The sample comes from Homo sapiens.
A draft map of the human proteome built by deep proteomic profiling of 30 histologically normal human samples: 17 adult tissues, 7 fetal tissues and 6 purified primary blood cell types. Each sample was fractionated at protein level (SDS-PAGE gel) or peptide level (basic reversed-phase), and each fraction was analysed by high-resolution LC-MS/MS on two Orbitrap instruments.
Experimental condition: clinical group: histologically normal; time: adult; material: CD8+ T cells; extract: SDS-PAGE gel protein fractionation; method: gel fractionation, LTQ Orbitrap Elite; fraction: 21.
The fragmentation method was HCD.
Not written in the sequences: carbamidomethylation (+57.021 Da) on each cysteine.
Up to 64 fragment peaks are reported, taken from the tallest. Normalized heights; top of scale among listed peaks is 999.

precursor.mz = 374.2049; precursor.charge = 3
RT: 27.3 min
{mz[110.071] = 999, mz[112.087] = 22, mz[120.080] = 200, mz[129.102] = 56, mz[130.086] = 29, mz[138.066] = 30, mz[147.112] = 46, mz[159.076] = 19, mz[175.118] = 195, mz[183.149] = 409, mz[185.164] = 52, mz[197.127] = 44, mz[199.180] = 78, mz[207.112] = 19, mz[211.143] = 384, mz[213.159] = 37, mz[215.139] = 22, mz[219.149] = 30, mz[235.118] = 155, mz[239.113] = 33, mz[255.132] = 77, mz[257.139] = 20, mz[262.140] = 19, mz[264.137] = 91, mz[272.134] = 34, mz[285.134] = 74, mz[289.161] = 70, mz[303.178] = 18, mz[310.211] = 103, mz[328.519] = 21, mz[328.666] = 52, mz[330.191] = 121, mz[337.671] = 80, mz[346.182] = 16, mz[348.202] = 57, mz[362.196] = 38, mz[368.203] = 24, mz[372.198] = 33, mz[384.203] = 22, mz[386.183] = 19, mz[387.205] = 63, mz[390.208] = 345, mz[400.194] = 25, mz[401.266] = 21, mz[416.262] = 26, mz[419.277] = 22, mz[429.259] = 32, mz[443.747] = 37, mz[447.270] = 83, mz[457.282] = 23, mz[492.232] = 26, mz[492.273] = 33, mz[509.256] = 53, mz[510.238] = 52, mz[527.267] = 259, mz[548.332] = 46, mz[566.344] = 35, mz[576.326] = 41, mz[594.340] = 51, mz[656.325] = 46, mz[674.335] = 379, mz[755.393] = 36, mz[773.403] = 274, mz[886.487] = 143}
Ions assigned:
m/z 175.12: y1 +R
m/z 289.16: y2 +N
m/z 390.21: y3 +T
m/z 527.27: y4 +H
m/z 264.14: y4²⁺
m/z 674.34: y5 +F
m/z 337.67: y5²⁺
m/z 773.40: y6 +V
m/z 387.21: y6²⁺
m/z 886.49: y7 +L
m/z 443.75: y7²⁺
m/z 492.27: y8²⁺ +P
m/z 328.52: y8³⁺
m/z 235.12: b2 +HP
m/z 348.20: b3 +L
m/z 447.27: b4 +V
m/z 594.34: b5 +F
m/z 272.13: y2-NH3
m/z 372.20: y3-H2O
m/z 509.26: y4-H2O
m/z 510.24: y4-NH3
m/z 255.13: y4-H2O²⁺
m/z 656.33: y5-H2O
m/z 328.67: y5-H2O²⁺
m/z 755.39: y6-H2O
m/z 330.19: b3-H2O
m/z 429.26: b4-H2O
m/z 576.33: b5-H2O
m/z 419.28: a4
m/z 566.34: a5
m/z 368.20: precursor-H2O³⁺
m/z 183.15: internal PL-CO
m/z 185.16: internal LV-CO
m/z 211.14: internal PL
m/z 213.16: internal LV
m/z 239.11: internal HT
m/z 257.14: internal FH-CO
m/z 285.13: internal FH
m/z 310.21: internal PLV
m/z 384.20: internal VFH
m/z 386.18: internal FHT
m/z 457.28: internal PLVF
m/z 110.07: H immonium
m/z 112.09: R-NH3 immonium
m/z 120.08: F immonium
Matches:
1) HPLVFHTNR, probability 0.99
Mods: none
Elemental formula: C51H77N17O12
Calculated monoisotopic mass: 1119.5938 Da
Explained intensity: 90%
Backbone bonds with an ion: 8 of 8